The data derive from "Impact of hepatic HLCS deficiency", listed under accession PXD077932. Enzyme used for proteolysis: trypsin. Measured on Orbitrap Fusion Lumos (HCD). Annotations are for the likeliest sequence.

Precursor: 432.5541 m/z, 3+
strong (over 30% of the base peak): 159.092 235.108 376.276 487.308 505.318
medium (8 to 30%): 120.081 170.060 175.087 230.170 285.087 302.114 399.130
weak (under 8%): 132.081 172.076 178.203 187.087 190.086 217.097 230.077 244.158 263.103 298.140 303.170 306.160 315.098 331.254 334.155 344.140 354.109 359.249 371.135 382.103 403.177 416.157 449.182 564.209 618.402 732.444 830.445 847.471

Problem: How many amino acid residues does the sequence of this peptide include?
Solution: Its length is 8 residues.

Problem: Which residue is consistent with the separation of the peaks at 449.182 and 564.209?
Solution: They sit 115.027 apart, and that matches aspartate (D) (residue mass 115.027).

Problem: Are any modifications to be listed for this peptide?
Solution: Yes, the peptide is modified: a TMT 6/10/11-plex tag on K8.

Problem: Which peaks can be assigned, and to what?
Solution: 376.28: y1 +K[TMT6plex] | 505.32: y2 +E | 618.40: y3 +L | 732.44: y4 +N | 847.47: y5 +D | 263.10: b2 +DF | 449.18: b3 +W | 564.21: b4 +D | 359.25: y1-NH3 | 487.31: y2-H2O | 244.16: y2-H2O^2+ | 830.45: y5-NH3 | 235.11: a2 | 230.08: internal DN | 302.11: internal WD | 306.16: internal FW-CO | 334.16: internal FW | 416.16: internal WDN | 120.08: immonium F | 159.09: immonium W | 230.17: intact tag

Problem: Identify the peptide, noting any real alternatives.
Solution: DFWDNLEK[TMT6plex] (prob. 0.99)